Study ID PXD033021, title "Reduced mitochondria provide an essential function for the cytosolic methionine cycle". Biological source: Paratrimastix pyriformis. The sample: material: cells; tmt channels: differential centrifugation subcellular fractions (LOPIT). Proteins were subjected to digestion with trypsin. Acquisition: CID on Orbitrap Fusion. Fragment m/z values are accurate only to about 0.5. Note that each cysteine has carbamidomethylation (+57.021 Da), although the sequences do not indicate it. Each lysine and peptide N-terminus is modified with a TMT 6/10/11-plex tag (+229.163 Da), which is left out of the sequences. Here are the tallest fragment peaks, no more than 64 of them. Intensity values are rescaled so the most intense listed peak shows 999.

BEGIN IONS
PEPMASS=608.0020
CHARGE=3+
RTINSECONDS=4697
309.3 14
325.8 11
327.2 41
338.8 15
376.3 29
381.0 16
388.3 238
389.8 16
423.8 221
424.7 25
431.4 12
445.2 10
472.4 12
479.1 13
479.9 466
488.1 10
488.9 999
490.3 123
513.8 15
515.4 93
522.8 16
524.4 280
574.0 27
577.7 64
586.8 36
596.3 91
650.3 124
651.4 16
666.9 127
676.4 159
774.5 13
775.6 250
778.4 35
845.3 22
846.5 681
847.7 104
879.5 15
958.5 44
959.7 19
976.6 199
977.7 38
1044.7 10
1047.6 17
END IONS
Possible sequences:
#1 SPYVVAPTQCNK	99%
Mods: only the fixed ones; Intensity explained: 89%; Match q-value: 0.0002; Protein: arginine--tRNA ligase (PAPYR_3916, A0ABQ8UKX4); Organism: Paratrimastix pyriformis
Peak labels: {"y1": 376.3, "b5(2+)": 388.3, "b6(2+)": 423.8, "y6-H2O(2+)": 479.9, "y6(2+)": 488.9, "y2": 490.3, "y7-H2O(2+)": 515.4, "y7(2+)": 524.4, "y8(2+)": 574.0, "b9(2+)": 586.8, "y3": 650.3, "y3 isotope": 651.4, "b10(2+)": 666.9, "b4": 676.4, "b5": 775.6, "y4": 778.4, "b6": 846.5, "y6-H2O": 958.5, "y6-H2O isotope": 959.7, "y6": 976.6, "y6 isotope": 977.7, "b8": 1044.7, "y7": 1047.6}